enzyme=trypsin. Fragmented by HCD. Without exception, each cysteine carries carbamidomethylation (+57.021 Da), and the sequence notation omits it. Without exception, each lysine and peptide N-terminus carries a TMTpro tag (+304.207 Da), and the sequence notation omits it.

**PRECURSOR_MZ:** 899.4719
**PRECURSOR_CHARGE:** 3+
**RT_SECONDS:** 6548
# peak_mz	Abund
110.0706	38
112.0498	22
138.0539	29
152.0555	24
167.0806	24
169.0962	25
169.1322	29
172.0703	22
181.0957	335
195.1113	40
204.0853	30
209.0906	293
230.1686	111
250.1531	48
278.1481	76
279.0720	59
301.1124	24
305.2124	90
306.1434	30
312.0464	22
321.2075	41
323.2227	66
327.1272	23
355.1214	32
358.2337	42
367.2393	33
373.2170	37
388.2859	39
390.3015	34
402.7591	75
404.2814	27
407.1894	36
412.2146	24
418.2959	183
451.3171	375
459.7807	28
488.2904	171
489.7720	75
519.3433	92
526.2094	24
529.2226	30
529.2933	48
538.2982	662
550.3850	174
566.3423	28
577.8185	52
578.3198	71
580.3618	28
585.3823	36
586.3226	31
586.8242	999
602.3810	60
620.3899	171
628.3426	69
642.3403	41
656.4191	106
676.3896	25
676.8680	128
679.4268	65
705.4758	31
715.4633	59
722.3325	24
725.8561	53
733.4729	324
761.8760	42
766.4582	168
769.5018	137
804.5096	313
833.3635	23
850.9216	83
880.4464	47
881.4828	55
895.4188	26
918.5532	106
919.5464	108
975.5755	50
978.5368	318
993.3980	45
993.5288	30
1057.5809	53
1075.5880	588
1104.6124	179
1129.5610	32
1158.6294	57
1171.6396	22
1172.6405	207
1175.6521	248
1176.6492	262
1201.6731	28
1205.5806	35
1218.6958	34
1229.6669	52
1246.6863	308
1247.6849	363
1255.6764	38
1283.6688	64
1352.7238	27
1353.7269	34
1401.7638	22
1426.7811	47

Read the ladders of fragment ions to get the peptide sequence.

Since the precursor at m/z 899.4719 has charge 3+, its neutral mass is 2695.394 Da.

y series, C-terminal residue first, counted from water plus a proton (19.018):
y1 451.3171: +432.2993 = K(+304.21)
y2 550.3850: +99.0679 = V
y3 679.4268: +129.0418 = E
y4 766.4582: +87.0314 = S
y5 881.4828: +115.0246 = D
y6 978.5368: +97.0540 = P
y7 1075.5880: +97.0512 = P
y8 1172.6405: +97.0525 = P
Subtract the last y ion from the whole peptide (MH+): 1523.76 = a gap, not read here

In the b series, reading runs from the N-terminus and begins at a proton (1.007):
b1 418.2959: +417.2886 = L/I with the terminal +304.21
b2 519.3433: +101.0474 = T
b3 620.3899: +101.0466 = T
b4 733.4729: +113.0830 = L/I
b5 804.5096: +71.0367 = A
b6 918.5532: +114.0436 = N
b7 975.5755: +57.0223 = G
b8 1104.6124: +129.0369 = E
b9 1175.6521: +71.0397 = A
b10 1246.6863: +71.0342 = A

Between the cleavages of b 1246.6863 and y 1172.6405, by the precursor mass: 278.08 = possibly D + Y, or M + M(+15.99) (order not shown)

Combined: LTTLANGEAA<gap 278.08>PPPDSEVK. These steps give only the mass of each gap. Read L as L or I.

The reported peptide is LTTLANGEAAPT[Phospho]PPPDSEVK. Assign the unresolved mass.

- PT[Phospho]: calculated 278.067, observed 278.08
Calculated mass 2695.397 Da; observed 2695.394 Da.

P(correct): 99%
Assignments: 169.10 internal AP; 172.07 internal NG; 195.11 internal PP; 279.07 internal PT[Phospho]; 301.11 internal NGE; 305.21 cleaved tag; 390.30 a1; 407.19 internal PPPD; 418.30 b1; 451.32 y1; 489.77 y6++; 519.34 b2; 526.21 internal PPDSE; 529.29 y7-H2O++; 538.30 y7++; 550.39 y2; 577.82 y8-H2O++; 578.32 y8-H2O++ isotope; 586.82 y8++; 602.38 b3-H2O; 620.39 b3; 628.34 y9-H3PO4++; 676.87 y10-H3PO4++; 679.43 y3; 705.48 a4; 715.46 b4-H2O; 725.86 y10++; 733.47 b4; 766.46 y4; 804.51 b5; 881.48 y5; 918.55 b6; 975.58 b7; 978.54 y6; 1057.58 y7-H2O; 1075.59 y7; 1104.61 b8; 1158.63 b9-NH3; 1172.64 y8; 1175.65 b9; 1176.65 b9 isotope; 1218.70 a10; 1229.67 b10-NH3; 1246.69 b10; 1247.68 b10 isotope; 1255.68 y9-H3PO4; 1352.72 y10-H3PO4; 1353.73 y10-H3PO4 isotope; 1426.78 b12-H3PO4